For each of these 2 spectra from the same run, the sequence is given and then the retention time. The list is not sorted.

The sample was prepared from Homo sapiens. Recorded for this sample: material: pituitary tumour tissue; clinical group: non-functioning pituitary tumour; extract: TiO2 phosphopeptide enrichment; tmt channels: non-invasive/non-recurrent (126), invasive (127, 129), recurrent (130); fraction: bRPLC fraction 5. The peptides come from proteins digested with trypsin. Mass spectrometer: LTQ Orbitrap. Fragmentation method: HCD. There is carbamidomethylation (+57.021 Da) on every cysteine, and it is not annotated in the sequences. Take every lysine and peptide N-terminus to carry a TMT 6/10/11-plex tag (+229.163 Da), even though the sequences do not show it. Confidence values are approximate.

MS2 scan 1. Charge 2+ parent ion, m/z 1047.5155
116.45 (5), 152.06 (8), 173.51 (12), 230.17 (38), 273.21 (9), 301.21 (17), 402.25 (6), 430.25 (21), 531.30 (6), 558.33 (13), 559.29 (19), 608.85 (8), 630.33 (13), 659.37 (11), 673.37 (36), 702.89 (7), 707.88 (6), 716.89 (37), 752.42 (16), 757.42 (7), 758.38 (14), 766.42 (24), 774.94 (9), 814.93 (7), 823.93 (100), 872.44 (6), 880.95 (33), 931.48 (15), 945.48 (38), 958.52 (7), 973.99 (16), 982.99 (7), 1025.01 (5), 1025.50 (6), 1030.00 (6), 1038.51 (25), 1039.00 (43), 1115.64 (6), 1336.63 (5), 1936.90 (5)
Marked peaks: 230.17: tag ion, 273.21: a1, 301.21: b1, 402.25: a2, 430.25: b2, 531.30: a3, 559.29: b3, 608.85: b7²⁺, 630.33: b4, 673.37: b8²⁺, 707.88: b9-H2O²⁺, 716.89: b9²⁺, 757.42: b10-H2O²⁺, 758.38: b5, 766.42: b10²⁺, 814.93: b11-H2O²⁺, 823.93: b11²⁺, 872.44: b12-NH3²⁺, 880.95: b12²⁺, 945.48: b13²⁺, 973.99: b14²⁺, 1038.51: parent-H2O²⁺, 1039.00: parent-NH3²⁺, 1115.64: b6, 1336.63: y10
Peptide call: AEEAQKTESVDNEGE 0.99
RT: 23.7 min

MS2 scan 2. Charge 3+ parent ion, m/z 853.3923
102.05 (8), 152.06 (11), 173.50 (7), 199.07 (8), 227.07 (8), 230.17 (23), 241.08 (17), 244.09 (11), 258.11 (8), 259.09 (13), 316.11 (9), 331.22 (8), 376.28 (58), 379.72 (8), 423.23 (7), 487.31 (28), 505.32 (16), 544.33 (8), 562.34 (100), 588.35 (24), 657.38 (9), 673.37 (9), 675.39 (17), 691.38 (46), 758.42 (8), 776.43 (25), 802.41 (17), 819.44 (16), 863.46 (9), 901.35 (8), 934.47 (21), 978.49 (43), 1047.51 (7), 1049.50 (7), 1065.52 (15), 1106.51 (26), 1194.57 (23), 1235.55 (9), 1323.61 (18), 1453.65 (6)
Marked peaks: 102.05: immonium E, 230.17: tag ion, 241.08: int. EE-H2O, 244.09: int. DQ, 258.11: int. QE, 259.09: int. EE, 316.11: int. EEG, 331.22: b1, 376.28: y1, 487.31: b3, 505.32: y2, 544.33: y3-H2O, 562.34: y3, 588.35: b4, 657.38: b5-H2O, 673.37: y4-H2O, 675.39: b5, 691.38: y4, 758.42: b6-H2O, 776.43: b6, 802.41: y5-NH3, 819.44: y5, 863.46: b7, 934.47: y6, 978.49: b8, 1047.51: b9-H2O, 1049.50: y7, 1065.52: b9, 1106.51: y8, 1194.57: b10, 1235.55: y9, 1323.61: b11
Peptide call: TGVTSTSDSEEEGDDQEGEK 0.99
RT: 23.1 min